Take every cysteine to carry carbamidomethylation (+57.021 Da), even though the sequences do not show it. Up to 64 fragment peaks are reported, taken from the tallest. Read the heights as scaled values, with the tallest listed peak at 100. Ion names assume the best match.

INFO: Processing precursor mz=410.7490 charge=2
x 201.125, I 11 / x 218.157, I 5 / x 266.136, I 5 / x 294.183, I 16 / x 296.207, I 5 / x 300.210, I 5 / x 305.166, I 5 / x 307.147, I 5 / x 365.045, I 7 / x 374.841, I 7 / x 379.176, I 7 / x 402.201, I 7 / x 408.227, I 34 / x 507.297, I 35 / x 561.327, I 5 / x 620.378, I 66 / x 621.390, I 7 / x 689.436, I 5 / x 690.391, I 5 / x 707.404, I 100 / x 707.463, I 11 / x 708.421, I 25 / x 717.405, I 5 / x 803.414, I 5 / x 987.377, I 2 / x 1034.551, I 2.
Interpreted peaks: 294.183 [y2], 408.227 [y4], 507.297 [y5], 620.378 [y6], 707.404 [y7], 201.125 [b2], 690.391 [y7-17]
Potential peptides:
1. ISLVGGFK	near certain
PTMs: none
Chemical formula: C39H65N9O10
Theoretical neutral mass: 819.4854 Da
Mass error: -2.4 ppm
Measured neutral mass: 819.483 Da
Stretches of unproven order: F7-K8

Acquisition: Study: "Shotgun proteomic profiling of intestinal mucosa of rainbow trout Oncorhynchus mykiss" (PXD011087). Material from Oncorhynchus mykiss was analysed. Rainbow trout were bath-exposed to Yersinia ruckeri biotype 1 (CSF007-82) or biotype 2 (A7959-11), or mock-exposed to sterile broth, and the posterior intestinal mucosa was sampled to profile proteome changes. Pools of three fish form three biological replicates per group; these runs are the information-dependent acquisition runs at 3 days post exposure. Sample details: material: posterior intestinal mucosa; treatment: mock exposure (sterile tryptic soya broth); time: 3 days post exposure; extract: FASP tryptic digest. Enzyme: trypsin. Acquired on TripleTOF 5600.